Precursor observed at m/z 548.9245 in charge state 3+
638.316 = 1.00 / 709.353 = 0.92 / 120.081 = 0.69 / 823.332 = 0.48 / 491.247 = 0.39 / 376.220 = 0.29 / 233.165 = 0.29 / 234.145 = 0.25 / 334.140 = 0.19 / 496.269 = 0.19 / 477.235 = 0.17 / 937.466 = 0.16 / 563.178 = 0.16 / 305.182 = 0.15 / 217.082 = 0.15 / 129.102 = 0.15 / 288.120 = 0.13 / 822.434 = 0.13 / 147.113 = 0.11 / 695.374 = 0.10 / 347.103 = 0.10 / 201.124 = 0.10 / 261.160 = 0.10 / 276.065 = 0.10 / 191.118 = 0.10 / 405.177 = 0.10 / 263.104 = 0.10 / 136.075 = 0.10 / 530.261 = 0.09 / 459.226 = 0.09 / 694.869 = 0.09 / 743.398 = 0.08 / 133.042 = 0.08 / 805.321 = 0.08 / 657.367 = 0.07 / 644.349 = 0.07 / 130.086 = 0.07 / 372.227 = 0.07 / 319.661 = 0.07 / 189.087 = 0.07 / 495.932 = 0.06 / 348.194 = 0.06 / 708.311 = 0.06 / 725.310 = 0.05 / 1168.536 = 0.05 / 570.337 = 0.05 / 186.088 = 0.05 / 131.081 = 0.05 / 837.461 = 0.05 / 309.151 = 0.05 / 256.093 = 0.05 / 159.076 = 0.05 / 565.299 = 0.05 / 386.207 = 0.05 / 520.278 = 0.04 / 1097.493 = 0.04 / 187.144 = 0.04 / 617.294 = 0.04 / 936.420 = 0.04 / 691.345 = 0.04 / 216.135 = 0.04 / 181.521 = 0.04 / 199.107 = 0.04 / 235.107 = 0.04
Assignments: y6 (638.316) | y7 (709.353) | immonium F (120.081) | b7 (823.332) | y5 (491.247) | y4 (376.220) | a2 (233.165) | y2 (234.145) | internal AFD (334.140) | b4 (477.235) | y9 (937.466) | y3 (305.182) | internal SE (217.082) | y1-H2O (129.102) | internal SEA (288.120) | y8 (822.434) | y1 (147.113) | internal AC(cam)D (347.103) | internal LS (201.124) | b2 (261.160) | internal C(cam)D (276.065) | internal AFDA (405.177) | internal FD (263.104) | b5-H2O (530.261) | b4-H2O (459.226) | immonium C(cam) (133.042) | b7-H2O (805.321) | y1-NH3 (130.086) | y6²⁺ (319.661) | internal SE-CO (189.087) | b3 (348.194) | b6 (708.311) | y11 (1168.536) | internal AS-CO (131.081) | internal AS (159.076) | y10 (1097.493) | b8 (936.420) | y7-H2O (691.345) | y2-H2O (216.135) | internal FD-CO (235.107)
Putative peptide: FLSEAC(cam)DLAFDAASK 99%
Modifications: carbamidomethylation on C6
Theoretical neutral mass: 1643.7501 Da
Share of listed intensity explained: 81%
Cleavages seen: 13 of 14
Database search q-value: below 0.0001
Stretches of unproven order: F1-L2

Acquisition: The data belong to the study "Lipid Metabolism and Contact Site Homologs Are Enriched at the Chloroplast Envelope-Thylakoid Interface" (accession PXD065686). Organism(s): Lathyrus oleraceus. Sample conditions: material: chloroplast membrane fraction; extract: sucrose gradient membrane fraction, in-gel tryptic digest. Digestion of the proteins employed trypsin. Mass spectrometer: Orbitrap Eclipse.